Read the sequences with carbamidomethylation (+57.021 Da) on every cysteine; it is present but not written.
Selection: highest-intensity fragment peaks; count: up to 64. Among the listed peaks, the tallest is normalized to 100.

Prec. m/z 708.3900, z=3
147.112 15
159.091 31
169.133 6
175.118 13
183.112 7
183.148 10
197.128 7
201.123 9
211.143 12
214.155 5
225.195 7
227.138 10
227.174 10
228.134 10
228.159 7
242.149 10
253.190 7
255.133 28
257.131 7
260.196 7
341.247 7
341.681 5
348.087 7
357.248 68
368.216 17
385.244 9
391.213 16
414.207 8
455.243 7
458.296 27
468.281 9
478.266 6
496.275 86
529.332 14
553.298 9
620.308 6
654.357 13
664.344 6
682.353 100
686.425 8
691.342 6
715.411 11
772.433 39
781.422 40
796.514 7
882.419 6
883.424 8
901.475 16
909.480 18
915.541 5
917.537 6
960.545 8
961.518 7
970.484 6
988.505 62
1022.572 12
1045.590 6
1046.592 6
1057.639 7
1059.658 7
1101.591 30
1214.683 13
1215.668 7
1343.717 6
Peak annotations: 147.11 (y_1 +K), 260.20 (y_2 +L), 357.25 (y_3 +P), 458.30 (y_4 +T), 529.33 (y_5 +A), 715.41 (y_6 +W), 772.43 (y_7 +G), 901.48 (y_8 +E), 988.51 (y_9 +S), 1101.59 (y_10 +L), 1214.68 (y_11 +I), 255.13 (b_2 +(+26.02)-LD), 368.22 (b_3 +L), 496.28 (b_4 +Q), 682.35 (b_5 +W), 781.42 (b_6 +V), 909.48 (b_7 +Q), 1022.57 (b_8 +I), 478.27 (b_4-18), 664.34 (b_5-18), 227.14 (a_2), 468.28 (a_4), 654.36 (a_5), 183.11 (internal LS-18), 183.15 (internal PL-28), 201.12 (internal LS), 211.14 (internal PL), 214.16 (internal LQ-28), 227.17 (internal IL), 228.13 (internal VQ), 242.15 (internal LQ), 159.09 (imm. W)
Leading candidate: (+26.02)-LDLQWVQILSEGWATPLK
Estimated probability: 0.85
Modifications: an acetaldehyde adduct on the N-terminus
Mass error: +0.9 ppm
Explained intensity: 76%
Backbone bonds with an ion: 16 of 17
Precursor neutral mass: 2122.148 Da
Residues the ladder does not order: L1-D2

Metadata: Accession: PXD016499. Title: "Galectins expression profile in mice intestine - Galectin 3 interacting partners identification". Biological source: Mus musculus. Conditions of this sample: strain: C57BL/6; material: jejunum enterocytes. Protease: trypsin. Fragmentation by HCD.